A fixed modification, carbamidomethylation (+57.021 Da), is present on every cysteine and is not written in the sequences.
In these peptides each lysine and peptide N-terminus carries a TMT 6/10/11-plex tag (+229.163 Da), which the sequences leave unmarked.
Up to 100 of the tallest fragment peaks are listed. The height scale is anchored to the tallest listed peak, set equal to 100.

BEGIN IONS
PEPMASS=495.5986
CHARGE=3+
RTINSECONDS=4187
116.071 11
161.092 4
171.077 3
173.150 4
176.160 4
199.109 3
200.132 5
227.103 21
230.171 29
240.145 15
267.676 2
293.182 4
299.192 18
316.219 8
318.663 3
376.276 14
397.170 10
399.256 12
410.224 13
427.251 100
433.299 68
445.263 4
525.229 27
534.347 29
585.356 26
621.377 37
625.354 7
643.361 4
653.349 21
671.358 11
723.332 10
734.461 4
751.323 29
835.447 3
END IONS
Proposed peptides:
#1 S[Phospho]QPELSTGK | secure
Formula: C55[13C]8H108N13[15N]2O23P | Calculated monoisotopic mass: 1483.7689 Da | Error: +3.4 ppm | Bonds covered: 7 of 8 | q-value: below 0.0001 | Species: Mus musculus | Precursor neutral mass: 1483.774 Da | Order not shown by the fragments: P3-E4
Assigned peaks: 427.25 [b2-H3PO4], 433.30 [y2], 621.38 [y4], 230.17 [intact tag], 751.32 [b4], 534.35 [y3], 525.23 [b2], 653.35 [b4-H3PO4], 227.10 [internal PE], 376.28 [y1], 723.33 [a4], 397.17 [b1], 734.46 [y5], 199.11 [internal PE-CO], 267.68 [y3^2]

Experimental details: The material is from Mus musculus. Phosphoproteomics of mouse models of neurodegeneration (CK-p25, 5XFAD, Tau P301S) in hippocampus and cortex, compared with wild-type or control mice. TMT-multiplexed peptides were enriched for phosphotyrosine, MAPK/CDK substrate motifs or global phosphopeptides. The sample: method: TMT labelled, phosphopeptide enrichment, LC-MS/MS. The digestion used trypsin. The fragments were produced by HCD.